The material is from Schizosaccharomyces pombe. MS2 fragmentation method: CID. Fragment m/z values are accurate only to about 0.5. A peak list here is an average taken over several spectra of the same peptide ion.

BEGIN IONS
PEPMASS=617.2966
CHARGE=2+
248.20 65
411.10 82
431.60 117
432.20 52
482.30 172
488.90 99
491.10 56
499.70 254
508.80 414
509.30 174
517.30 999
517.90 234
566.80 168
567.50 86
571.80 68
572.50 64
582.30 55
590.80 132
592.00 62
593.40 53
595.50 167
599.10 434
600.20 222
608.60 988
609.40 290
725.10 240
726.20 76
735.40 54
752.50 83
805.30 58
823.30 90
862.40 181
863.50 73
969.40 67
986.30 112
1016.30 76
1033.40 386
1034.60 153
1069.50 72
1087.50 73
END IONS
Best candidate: TVGNHNEAYTK (0.99)
Calculated monoisotopic mass: 1232.5786 Da | Intensity explained: 65% | Species: Schizosaccharomyces pombe
Fragment matches:
248.20: y(2)
411.10: y(3)
431.60: y(7) 2+
482.30: y(4)
488.90: y(8) 2+
491.10: b(5)-H2O
509.30: b(5)
517.30: y(9) 2+
566.80: y(10) 2+
593.40: y(5)-H2O
608.60: prec-H2O 2+
725.10: y(6)
726.20: y(6) 13C
735.40: b(7)-NH3
752.50: b(7)
805.30: b(8)-H2O
823.30: b(8)
862.40: y(7)
863.50: y(7) 13C
969.40: b(9)-NH3
986.30: b(9)
1016.30: y(9)-NH3
1033.40: y(9)
1034.60: y(9) 13C
1069.50: b(10)-H2O
1087.50: b(10)